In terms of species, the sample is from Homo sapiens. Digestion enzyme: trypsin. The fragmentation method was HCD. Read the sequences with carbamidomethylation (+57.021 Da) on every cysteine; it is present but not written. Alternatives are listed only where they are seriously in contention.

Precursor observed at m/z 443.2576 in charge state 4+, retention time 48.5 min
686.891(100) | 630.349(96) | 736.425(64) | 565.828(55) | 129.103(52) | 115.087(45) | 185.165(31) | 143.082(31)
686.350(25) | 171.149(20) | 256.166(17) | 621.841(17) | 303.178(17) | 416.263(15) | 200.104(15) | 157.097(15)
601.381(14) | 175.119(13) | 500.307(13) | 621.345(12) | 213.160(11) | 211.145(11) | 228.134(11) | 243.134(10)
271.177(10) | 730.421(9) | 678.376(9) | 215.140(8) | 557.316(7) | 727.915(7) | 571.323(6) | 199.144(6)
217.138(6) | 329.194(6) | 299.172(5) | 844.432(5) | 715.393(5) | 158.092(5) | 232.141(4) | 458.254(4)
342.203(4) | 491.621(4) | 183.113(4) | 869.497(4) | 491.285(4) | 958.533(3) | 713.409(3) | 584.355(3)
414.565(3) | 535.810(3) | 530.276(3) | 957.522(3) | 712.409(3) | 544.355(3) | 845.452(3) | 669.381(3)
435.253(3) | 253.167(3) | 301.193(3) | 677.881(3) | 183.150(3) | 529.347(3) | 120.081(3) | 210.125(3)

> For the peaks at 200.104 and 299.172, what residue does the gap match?
That is a gap of 99.068, so it matches valine (V) (residue mass 99.068).

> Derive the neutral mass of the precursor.
The m/z less the proton mass (1.00728), all multiplied by 4, is 1769.001 Da.

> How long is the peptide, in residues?
The peptide is 17 residues long.

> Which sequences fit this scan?
AAGVVLEMIREGKIAGR, confident, 99%

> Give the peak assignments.
y1: 175.119
y2: 232.141
y3: 303.178
y4: 416.263
y5: 544.355
y6: 601.381
y6 2+: 301.193
y7: 730.421
y9 2+: 500.307
y10 2+: 565.828
y11 2+: 630.349
y12 2+: 686.891
y13 2+: 736.425
y13 3+: 491.285
b2: 143.082
b3: 200.104
b4: 299.172
b13 2+: 677.881
y1-NH3: 158.092
y6-NH3: 584.355
y7-H2O: 712.409
y8-NH3: 869.497
y8-NH3 2+: 435.253
y10-NH3 2+: 557.316
y11-H2O 2+: 621.345
y11-NH3 2+: 621.841
y12-NH3 2+: 678.376
y13-NH3 2+: 727.915
a2: 115.087
a4: 271.177
int. GV-CO: 129.103
int. GV: 157.097
int. VV-CO: 171.149
int. VL-CO: 185.165
int. VV: 199.144
int. VL: 213.160
int. LE-CO: 215.140
int. AGV: 228.134
int. LE: 243.134
int. GVV: 256.166
int. VLE: 342.203
int. EMIR: 530.276
y13 3+ isotope: 491.621